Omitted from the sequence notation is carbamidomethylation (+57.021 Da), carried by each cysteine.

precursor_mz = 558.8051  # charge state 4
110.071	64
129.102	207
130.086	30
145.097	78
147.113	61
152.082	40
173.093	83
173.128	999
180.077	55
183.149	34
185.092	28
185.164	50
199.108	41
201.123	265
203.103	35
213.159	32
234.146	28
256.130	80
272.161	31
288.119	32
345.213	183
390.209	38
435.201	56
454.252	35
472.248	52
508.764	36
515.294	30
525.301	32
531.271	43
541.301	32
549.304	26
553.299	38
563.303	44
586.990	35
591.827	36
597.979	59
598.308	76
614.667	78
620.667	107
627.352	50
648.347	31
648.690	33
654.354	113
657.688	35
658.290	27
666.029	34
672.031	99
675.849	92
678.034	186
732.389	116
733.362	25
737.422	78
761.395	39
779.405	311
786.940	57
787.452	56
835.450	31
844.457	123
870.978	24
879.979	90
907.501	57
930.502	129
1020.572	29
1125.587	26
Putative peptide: SLATTADVKTSHLKPEAHPTK
P(correct): 99%
Also possible: none found
PTMs: none | Chemical formula: C97H162N28O32 | Calculated mass: 2231.1910 Da | Bond coverage: 12 of 20 | Order not fixed by the main ion series: S1-L2, K9-H12, P15-H18, P19-T20
Peaks accounted for: y1 (147.113); y3 (345.213); y7 (779.405); y7(2+) (390.209); y8 (907.501); y8(2+) (454.252); y9 (1020.572); y13(2+) (737.422); y14(2+) (786.940); y15(2+) (844.457); y15(3+) (563.303); y16(2+) (879.979); y16(3+) (586.990); y17(2+) (930.502); y17(3+) (620.667); y18(3+) (654.354); y19(3+) (678.034); b2 (201.123); b3 (272.161); y1-18 (129.102); y1-17 (130.086); y7-18 (761.395); y15-18(2+) (835.450); y16-18(2+) (870.978); b12-17(2+) (598.308); a2 (173.128); AT-28 internal (145.097); AT internal (173.093); TT-18 internal (185.092); PT internal (199.108); TT internal (203.103); TAD internal (288.119); PEAH internal (435.201); immonium H (110.071)

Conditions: Experimental condition: run type: standard. Fragmentation type: HCD. Material: synthetic peptides.